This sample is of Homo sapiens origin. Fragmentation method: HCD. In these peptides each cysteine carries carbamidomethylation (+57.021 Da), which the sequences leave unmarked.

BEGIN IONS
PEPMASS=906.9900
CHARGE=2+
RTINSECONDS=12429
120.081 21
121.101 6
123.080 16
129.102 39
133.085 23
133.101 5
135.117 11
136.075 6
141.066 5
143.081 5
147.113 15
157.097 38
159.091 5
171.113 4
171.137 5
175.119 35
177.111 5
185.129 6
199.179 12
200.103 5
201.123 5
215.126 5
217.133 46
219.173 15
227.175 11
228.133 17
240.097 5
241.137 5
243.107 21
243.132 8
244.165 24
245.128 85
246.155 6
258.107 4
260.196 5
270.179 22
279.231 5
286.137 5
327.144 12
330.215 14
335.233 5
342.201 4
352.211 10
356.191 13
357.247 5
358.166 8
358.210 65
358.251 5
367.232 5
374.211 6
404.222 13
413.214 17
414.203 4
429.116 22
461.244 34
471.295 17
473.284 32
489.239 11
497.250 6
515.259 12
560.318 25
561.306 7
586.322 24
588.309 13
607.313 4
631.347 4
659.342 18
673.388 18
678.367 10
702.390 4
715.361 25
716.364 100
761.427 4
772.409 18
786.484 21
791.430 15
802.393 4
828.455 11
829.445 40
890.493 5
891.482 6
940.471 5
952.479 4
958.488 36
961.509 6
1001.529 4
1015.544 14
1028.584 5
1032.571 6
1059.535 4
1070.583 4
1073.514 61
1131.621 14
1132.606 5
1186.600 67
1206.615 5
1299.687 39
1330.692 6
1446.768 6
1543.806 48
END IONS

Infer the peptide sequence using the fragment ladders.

A precursor at m/z 906.9900 with charge 2+ means a neutral mass of 1811.965 Da.

For the y series, read from the C-terminus and start from water plus a proton (19.018):
y1 175.119: +156.101 = R
y2 246.155: +71.036 = A
y3 374.211: +128.056 = Q
y4 473.284: +99.073 = V
y5 588.309: +115.025 = D
y6 659.342: +71.033 = A
y7 716.364: +57.022 = G
y8 829.445: +113.081 = L/I
y9 958.488: +129.043 = E
y10 1073.514: +115.026 = D
y11 1186.600: +113.086 = L/I
y12 1299.687: +113.087 = L/I
y13 1446.768: +147.081 = F
y14 1543.806: +97.038 = P
Taking the last y ion from MH+ leaves 269.17 = perhaps L/I + R (order unknown)

b series from the N-terminal end, starting value H+ (1.007):
b? 157.097: +156.090 = perhaps R, or G + V (order unknown)
b? 270.179: +113.082 = L/I
b? 367.232: +97.053 = P

Reading, N- to C-terminus: {156.090}LPFLLDELGADVQAR (unresolved stretches are given as masses). Each L may be isoleucine.

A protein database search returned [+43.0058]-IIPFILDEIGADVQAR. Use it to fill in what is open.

Gap 156.090 -> [+43.0058]-I (156.090)
Calculated mass 1811.978 Da; observed 1811.965 Da.

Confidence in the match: 99%
Peak labels:
* 120.081 = imm. F
* 129.102 = a1
* 157.097 = b1
* 171.113 = internal-IG
* 175.119 = y1
* 199.179 = internal-IL-CO
* 200.103 = internal-QA
* 217.133 = internal-PF-CO
* 227.175 = internal-IL
* 228.133 = internal-VQ
* 243.132 = internal-EI
* 245.128 = internal-PF
* 246.155 = y2
* 270.179 = b2
* 286.137 = internal-ADV
* 342.201 = internal-ILD
* 358.210 = internal-IPF
* 367.232 = b3
* 374.211 = y3
* 471.295 = internal-IPFI
* 473.284 = y4
* 586.322 = internal-PFILD
* 588.309 = y5
* 659.342 = y6
* 715.361 = y13-NH3²⁺
* 716.364 = y7
* 772.409 = y14²⁺
* 829.445 = y8
* 940.471 = y9-H2O
* 958.488 = y9
* 1073.514 = y10
* 1186.600 = y11
* 1299.687 = y12
* 1446.768 = y13
* 1543.806 = y14